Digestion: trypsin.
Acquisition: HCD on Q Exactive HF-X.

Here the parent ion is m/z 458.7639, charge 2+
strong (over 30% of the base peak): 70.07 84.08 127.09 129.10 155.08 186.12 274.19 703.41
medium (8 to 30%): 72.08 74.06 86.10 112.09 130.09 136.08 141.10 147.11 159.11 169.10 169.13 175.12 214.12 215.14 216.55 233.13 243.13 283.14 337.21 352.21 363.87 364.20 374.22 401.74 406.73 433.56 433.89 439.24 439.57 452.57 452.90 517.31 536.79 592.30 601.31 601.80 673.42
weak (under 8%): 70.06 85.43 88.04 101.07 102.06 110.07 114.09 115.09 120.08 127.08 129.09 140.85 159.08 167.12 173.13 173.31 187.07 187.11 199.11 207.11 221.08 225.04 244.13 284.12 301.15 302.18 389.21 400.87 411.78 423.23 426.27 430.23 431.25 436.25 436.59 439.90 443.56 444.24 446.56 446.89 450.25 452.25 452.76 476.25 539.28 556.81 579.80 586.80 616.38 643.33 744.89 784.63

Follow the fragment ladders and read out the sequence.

The precursor has m/z 458.7639 and charge 2+, which gives a neutral mass of 915.513 Da.

y ladder, starting at 19.018 for water plus a proton, read from the C-terminus:
y1 175.12: +156.10 = R
y2 274.19: +99.07 = V
y3 389.21: +115.02 = D
y4 517.31: +128.10 = K
y5 616.38: +99.07 = V
y6 703.41: +87.03 = S
From the last y ion up to MH+: 213.11 = a gap consistent with G + R, or N + V

The b series is read from the N-terminus and starts from a proton (1.007):
b2 214.12: +213.11 = a gap consistent with G + R, or N + V
b3 301.15: +87.03 = S

From these steps alone: {213.11}SVKDVR.

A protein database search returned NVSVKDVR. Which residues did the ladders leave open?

NV accounts for the 213.11 gap (calc. 213.111).
The peptide's calculated mass is 915.514 Da.

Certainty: 99%
Peak labels:
a2+ 186.12
y2+ 274.19
y6+ 703.41
imm K-NH3 84.08
b2+ 214.12
y6++ 352.21
y1+ 175.12
imm V 72.08
y7++ 401.74
y4+ 517.31
imm R-NH3 112.09
b3-H2O+ 283.14
y5+ 616.38
y3+ 389.21
b3-NH3+ 284.12
imm D 88.04
int. SVKD 430.23
b3+ 301.15